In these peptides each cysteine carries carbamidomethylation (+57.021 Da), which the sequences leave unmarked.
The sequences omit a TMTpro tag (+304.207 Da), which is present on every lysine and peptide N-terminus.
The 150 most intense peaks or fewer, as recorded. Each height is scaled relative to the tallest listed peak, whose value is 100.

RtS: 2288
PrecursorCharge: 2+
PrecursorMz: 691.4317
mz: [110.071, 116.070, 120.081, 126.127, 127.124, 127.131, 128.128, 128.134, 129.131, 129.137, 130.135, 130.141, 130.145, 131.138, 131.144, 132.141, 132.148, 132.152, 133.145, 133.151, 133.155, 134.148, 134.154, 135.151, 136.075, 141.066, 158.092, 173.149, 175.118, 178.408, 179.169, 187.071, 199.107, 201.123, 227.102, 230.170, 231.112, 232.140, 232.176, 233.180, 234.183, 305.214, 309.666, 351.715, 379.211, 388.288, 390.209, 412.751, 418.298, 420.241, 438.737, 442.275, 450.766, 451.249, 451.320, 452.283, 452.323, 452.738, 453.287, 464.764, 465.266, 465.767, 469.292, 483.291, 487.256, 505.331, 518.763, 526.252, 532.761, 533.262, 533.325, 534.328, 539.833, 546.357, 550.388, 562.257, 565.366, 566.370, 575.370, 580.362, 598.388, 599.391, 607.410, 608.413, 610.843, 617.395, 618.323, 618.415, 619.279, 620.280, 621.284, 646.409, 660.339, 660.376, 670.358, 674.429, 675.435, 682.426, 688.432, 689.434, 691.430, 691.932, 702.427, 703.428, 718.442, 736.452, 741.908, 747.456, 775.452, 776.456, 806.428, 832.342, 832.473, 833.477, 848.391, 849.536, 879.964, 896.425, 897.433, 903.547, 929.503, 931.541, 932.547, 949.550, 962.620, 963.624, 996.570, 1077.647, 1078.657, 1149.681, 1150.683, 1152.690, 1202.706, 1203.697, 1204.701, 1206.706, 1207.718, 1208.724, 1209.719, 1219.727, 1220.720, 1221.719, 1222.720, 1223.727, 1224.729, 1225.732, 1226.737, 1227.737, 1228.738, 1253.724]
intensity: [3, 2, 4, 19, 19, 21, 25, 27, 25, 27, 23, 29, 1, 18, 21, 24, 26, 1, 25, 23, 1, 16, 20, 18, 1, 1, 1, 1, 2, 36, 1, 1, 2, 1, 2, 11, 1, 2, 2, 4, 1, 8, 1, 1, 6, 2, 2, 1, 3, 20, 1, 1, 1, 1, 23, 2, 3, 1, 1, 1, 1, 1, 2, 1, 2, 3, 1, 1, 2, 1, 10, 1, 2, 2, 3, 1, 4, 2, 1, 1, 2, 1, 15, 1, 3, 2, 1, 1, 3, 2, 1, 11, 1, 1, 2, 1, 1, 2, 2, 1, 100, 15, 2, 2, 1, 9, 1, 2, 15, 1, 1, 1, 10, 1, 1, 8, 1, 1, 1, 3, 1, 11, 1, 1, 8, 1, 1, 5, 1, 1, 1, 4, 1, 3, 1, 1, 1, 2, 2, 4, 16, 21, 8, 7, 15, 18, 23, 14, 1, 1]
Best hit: DILEGVK
Confidence in the match: near certain, 99%
Modifications: only the fixed ones | Formula: C50[13C]14H110N10[15N]4O18 | Explained intensity: 69% | Backbone bonds with an ion: 6 of 6 | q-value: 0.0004 | Taxon: Homo sapiens | Measured neutral mass: 1380.849 Da | Order not fixed by the main ion series: none
Explained peaks:
126.127	reporter
127.124	reporter
127.131	reporter
128.128	reporter
128.134	reporter
129.131	reporter
129.137	reporter
130.135	reporter
130.141	reporter
130.145	reporter
131.138	reporter
131.144	reporter
132.141	reporter
132.148	reporter
132.152	reporter
133.145	reporter
133.151	reporter
133.155	reporter
134.148	reporter
134.154	reporter
135.151	reporter
305.214	whole tag
420.241	b1
451.320	y1
452.323	y1 isotope
505.331	a2
533.325	b2
534.328	b2 isotope
550.388	y2
607.410	y3
608.413	y3 isotope
618.415	a3
646.409	b3
682.426	precursor-H2O++
691.430	precursor++
691.932	precursor++ isotope
718.442	y4-H2O
736.452	y4
747.456	a4
775.452	b4
776.456	b4 isotope
832.473	b5
833.477	b5 isotope
849.536	y5
903.547	a6
931.541	b6
932.547	b6 isotope
962.620	y6
963.624	y6 isotope

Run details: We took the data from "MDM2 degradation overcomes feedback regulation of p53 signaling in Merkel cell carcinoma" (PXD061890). Derived from Homo sapiens. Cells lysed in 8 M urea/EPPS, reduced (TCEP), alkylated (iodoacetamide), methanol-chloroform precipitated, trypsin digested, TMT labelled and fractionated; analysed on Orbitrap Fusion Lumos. The peptides result from digestion with trypsin. Mass spectrometer: Orbitrap Fusion Lumos. Fragmentation method: HCD.